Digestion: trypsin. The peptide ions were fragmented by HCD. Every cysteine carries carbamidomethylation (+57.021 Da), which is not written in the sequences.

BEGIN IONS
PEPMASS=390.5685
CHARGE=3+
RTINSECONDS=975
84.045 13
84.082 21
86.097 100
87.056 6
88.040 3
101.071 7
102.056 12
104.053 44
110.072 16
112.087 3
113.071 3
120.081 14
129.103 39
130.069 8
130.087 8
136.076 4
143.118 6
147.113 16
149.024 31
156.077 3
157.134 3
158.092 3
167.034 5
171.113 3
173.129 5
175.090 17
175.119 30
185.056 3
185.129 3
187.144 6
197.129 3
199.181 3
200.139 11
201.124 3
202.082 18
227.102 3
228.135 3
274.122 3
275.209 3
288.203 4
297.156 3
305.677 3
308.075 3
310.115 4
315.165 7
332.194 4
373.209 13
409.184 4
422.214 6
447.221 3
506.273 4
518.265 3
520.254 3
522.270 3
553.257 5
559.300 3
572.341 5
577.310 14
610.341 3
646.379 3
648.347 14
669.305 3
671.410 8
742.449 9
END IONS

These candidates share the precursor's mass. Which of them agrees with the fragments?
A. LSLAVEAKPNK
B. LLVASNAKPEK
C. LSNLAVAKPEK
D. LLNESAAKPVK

Which one? C, LSNLAVAKPEK. For the b and y ions, the match counts are 2 for A, 3 for B, 7 for C and 1 for D.

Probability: 99%
Peak assignments: 84.045 [Imm-E-H2O]; 84.082 [Imm-K-NH3]; 86.097 [Imm-L/I]; 87.056 [Imm-N]; 102.056 [Imm-E]; 129.103 [y1-H2O]; 130.069 [y2-NH3^2]; 130.087 [y1-NH3]; 147.113 [y1]; 173.129 [a2]; 201.124 [b2]; 297.156 [b3-H2O]; 315.165 [b3]; 373.209 [y3]; 572.341 [y5]; 671.410 [y6]; 742.449 [y7]